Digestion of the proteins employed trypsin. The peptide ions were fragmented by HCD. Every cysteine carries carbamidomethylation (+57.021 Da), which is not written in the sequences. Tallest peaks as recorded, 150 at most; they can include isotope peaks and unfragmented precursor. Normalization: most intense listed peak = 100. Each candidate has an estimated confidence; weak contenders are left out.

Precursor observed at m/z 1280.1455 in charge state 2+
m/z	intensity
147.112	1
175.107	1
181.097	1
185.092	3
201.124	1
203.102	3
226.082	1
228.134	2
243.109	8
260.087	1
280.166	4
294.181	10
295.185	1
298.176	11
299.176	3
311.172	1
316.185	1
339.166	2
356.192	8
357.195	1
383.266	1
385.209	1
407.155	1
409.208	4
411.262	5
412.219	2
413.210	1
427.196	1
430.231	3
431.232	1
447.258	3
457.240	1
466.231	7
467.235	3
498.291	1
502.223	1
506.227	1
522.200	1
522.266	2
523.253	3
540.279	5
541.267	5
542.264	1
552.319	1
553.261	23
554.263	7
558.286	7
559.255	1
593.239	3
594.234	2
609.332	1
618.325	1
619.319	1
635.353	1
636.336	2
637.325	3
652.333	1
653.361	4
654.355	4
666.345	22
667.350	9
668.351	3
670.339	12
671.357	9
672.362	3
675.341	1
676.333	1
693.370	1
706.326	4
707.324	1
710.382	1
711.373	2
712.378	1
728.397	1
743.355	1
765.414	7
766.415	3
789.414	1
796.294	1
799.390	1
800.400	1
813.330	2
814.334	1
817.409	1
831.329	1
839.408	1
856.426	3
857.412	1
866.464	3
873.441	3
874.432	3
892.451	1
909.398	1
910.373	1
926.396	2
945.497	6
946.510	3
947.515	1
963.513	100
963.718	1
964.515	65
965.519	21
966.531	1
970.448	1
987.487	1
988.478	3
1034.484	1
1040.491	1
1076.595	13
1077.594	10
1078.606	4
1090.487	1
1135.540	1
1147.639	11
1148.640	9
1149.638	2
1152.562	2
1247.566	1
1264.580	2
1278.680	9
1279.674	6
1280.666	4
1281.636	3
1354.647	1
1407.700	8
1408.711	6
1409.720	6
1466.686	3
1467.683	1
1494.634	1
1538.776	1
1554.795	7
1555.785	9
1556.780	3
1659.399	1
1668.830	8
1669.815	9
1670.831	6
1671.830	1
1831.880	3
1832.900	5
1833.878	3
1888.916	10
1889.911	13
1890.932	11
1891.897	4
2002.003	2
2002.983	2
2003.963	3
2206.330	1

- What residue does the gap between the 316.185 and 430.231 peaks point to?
  They sit 114.046 apart, and that matches asparagine (N) (residue mass 114.043).

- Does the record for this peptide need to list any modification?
  None.

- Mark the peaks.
  y1 (147.112), y2 (294.181), y3 (409.208), y4 (466.231), y5 (553.261), y6 (666.345), y7 (765.414), y8 (866.464), y9 (963.513), y10 (1076.595), y11 (1147.639), y13 (1407.700), y14 (1554.795), y15 (1668.830), y16 (1831.880), y17 (1888.916), y18 (2002.003), b2 (203.102), b3 (316.185), b4 (430.231), b5 (558.286), b7 (728.397), b10 (1152.562), y9-H2O (945.497), b2-H2O (185.092), b3-H2O (298.176), b4-H2O (412.219), b4-NH3 (413.210), b5-H2O (540.279), b5-NH3 (541.267), b6-H2O (653.361), b6-NH3 (654.355), b7-H2O (710.382), b7-NH3 (711.373), b8-H2O (873.441), b8-NH3 (874.432), b9-H2O (987.487), b9-NH3 (988.478), b10-NH3 (1135.540), b11-NH3 (1264.580), b13-NH3 (1466.686), a2 (175.107), int TV (201.124), int LN (228.134), int NQ (243.109), int SGD (260.087), int LNQ (356.192), int SGDF (407.155), int IPTV (411.262), int TLNQ (457.240), int PTVIS (498.291), int NFEM (522.200), y2 iso1 (295.185), b3-H2O iso1 (299.176), int LNQ iso1 (357.195), b4 iso1 (431.232), y4 iso1 (467.235), y5 iso1 (554.263), y6 iso1 (667.350), y6 iso2 (668.351), b7-NH3 iso1 (712.378), y7 iso1 (766.415), y9 iso1 (964.515), y9 iso2 (965.519), y10 iso1 (1077.594), y10 iso2 (1078.606), y11 iso1 (1148.640), y11 iso2 (1149.638), y13 iso1 (1408.711), y13 iso2 (1409.720), b13-NH3 iso1 (1467.683), y17 iso1 (1889.911)

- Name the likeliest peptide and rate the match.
  - TTLNQLGYNFEMAIPTVISGDFK | almost certain, 99%

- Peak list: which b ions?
  b2, b3, b4, b5, b7 and b10.

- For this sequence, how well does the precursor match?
  Since the calculated m/z is 1280.1436, the error works out to +1.5 ppm.